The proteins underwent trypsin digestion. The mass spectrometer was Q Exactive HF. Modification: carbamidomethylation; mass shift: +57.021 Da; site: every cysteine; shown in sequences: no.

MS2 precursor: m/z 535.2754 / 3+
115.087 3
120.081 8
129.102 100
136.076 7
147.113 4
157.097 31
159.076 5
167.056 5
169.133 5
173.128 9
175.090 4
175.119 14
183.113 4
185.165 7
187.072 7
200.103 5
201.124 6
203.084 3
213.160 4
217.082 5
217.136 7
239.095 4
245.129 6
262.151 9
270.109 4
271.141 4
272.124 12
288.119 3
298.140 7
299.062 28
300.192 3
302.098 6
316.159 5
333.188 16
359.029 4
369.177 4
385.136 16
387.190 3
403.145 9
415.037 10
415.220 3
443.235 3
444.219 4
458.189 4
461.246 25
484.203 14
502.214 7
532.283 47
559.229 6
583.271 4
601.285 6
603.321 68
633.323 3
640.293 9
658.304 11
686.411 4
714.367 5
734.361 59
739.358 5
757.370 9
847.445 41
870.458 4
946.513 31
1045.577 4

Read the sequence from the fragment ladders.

The neutral mass of the precursor (m/z 535.2754, 3+) is 1602.804 Da.

Start at 19.018 (water plus a proton) and follow the y series from the C-terminus:
y1 175.119: +156.101 = R
y2 262.151: +87.032 = S
y3 333.188: +71.037 = A
y4 461.246: +128.058 = Q
y5 532.283: +71.037 = A
y6 603.321: +71.038 = A
y7 734.361: +131.040 = M
y8 847.445: +113.084 = L/I
y9 946.513: +99.068 = V
y10 1045.577: +99.064 = V
Last y ion to MH+: 558.23 = an unresolved gap

The b series goes from the N-terminus, and its starting value is a proton (1.007):
b ion 157.097: +156.090 = a gap (could be R, or G + V, in either order)
b ion 272.124: +115.027 = D
b ion 458.189: +186.065 = a gap (could be W, or A + D, or E + G, in either order)
b ion 658.304: +200.115 = a gap (could be L/I + S, or T + V, in either order)
b ion 757.370: +99.066 = V
b ion 870.458: +113.088 = L/I

The complement of y 1045.577 lies 101.05 from b 458.189: T

Partial sequence: <156.090>D<186.065>TVVLMAAQASR. Mass does not tell L from I, so L stands for either.

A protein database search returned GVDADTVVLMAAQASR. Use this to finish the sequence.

- GV: calculated 156.090, observed 156.090
- AD: calculated 186.064, observed 186.065
Its calculated mass is 1602.804 Da, and the precursor gives 1602.804.

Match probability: 99%
Fragment annotation: 175.119 (y1) | 262.151 (y2) | 333.188 (y3) | 461.246 (y4) | 532.283 (y5) | 603.321 (y6) | 734.361 (y7) | 847.445 (y8) | 946.513 (y9) | 1045.577 (y10) | 157.097 (b2) | 272.124 (b3) | 458.189 (b5) | 658.304 (b7) | 757.370 (b8) | 870.458 (b9) | 316.159 (y3-NH3) | 443.235 (y4-H2O) | 444.219 (y4-NH3) | 415.220 (y8-H2O 2+) | 640.293 (b7-H2O) | 739.358 (b8-H2O) | 129.102 (a2) | 159.076 (int AS) | 173.128 (int TV-CO) | 175.090 (int MA-CO) | 183.113 (int TV-H2O) | 185.165 (int VL-CO) | 187.072 (int DA) | 200.103 (int AQ) | 201.124 (int TV) | 203.084 (int MA) | 213.160 (int VL) | 217.082 (int DT) | 270.109 (int ADT-H2O) | 271.141 (int AAQ) | 288.119 (int ADT) | 300.192 (int TVV) | 302.098 (int DAD) | 387.190 (int ADTV) | 403.145 (int DADT)